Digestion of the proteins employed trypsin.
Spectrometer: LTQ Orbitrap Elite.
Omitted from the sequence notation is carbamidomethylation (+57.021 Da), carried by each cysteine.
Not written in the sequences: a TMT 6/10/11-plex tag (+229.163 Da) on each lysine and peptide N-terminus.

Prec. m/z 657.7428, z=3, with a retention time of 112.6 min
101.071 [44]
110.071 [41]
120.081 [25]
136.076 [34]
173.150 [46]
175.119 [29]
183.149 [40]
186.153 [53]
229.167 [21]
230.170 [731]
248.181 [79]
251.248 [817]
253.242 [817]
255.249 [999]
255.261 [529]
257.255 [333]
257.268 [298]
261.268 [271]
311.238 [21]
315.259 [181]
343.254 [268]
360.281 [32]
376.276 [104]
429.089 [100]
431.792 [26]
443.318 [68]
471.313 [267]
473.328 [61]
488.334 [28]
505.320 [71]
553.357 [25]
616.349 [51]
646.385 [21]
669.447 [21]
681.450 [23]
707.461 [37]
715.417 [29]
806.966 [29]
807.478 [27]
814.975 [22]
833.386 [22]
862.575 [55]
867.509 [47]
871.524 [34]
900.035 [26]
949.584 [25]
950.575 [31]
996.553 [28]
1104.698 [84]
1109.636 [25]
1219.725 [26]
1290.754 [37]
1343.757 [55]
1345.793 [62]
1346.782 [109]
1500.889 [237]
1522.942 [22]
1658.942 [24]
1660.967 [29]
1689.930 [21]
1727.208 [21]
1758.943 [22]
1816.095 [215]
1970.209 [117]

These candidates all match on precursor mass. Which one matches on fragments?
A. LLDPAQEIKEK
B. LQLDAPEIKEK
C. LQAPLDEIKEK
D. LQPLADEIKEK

Option D. b and y ions matched in the spectrum: 11 for A, 13 for B, 14 for C and 16 for D.

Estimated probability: 99%
Peak assignments: 230.17 -> cleaved tag; 343.25 -> b1; 471.31 -> b2; 1500.89 -> y9; 315.26 -> a1; 376.28 -> y1; 1104.70 -> y5; 505.32 -> y2; 443.32 -> a2; 862.58 -> y3; 867.51 -> b6; 101.07 -> Imm-Q; 1290.75 -> y7; 996.55 -> b7; 488.33 -> y4²⁺; 1219.73 -> y6; 431.79 -> y3²⁺; 1109.64 -> b8; 681.45 -> b4; 814.98 -> y10²⁺